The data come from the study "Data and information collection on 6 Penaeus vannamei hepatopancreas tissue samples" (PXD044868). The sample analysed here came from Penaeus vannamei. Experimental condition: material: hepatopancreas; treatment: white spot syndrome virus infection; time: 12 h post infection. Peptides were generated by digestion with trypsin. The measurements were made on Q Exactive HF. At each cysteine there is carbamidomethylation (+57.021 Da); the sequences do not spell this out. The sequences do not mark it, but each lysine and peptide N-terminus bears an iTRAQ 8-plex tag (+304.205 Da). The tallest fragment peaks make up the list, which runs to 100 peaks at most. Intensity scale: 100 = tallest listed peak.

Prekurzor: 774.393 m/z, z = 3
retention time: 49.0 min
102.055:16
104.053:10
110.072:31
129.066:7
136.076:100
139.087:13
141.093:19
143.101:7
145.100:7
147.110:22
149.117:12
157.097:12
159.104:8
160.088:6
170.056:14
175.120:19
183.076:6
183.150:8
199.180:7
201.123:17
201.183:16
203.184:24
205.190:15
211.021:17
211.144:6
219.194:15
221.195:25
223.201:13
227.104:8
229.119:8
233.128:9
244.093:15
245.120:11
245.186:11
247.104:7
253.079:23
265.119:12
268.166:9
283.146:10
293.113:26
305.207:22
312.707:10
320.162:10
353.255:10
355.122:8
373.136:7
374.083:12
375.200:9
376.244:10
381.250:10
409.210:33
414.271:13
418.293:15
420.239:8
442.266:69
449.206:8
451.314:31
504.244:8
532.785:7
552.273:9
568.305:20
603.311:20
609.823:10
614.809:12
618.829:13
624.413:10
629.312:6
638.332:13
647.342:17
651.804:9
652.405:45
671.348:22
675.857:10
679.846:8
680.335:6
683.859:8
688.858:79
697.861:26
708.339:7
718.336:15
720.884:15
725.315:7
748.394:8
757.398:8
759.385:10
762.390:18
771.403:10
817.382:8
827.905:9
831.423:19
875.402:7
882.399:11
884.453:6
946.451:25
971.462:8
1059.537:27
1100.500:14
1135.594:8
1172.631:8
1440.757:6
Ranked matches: {"HPIPEEGATGTFYEAGDIL": 0.99}
PTMs: only the fixed ones
Calculated mass: 2320.1530 Da
Bond coverage: 9 of 18
Protein match: Peptidase M13 N-terminal domain-containing protein (C7M84_011757, A0A423T0G7)
Location: 364-382
Species: Penaeus vannamei
Precursor neutral mass: 2320.157 Da
Specificity: one end was not made by the enzyme
Peak annotations: imm(E) = 102.055 | imm(H) = 110.072 | imm(Y) = 136.076 | internal AGD = 244.093 | y2 = 245.186 | internal EAGD = 373.136 | a1 = 414.271 | b1 = 442.266 | b7^2 = 532.785 | b8^2 = 568.305 | b9-H2O^2 = 609.823 | b9^2 = 618.829 | a3 = 624.413 | b10-H2O^2 = 638.332 | b10^2 = 647.342 | b3 = 652.405 | b11-H2O^2 = 688.858 | b11^2 = 697.861 | b12-H2O^2 = 762.390 | b12^2 = 771.403 | b8 = 1135.594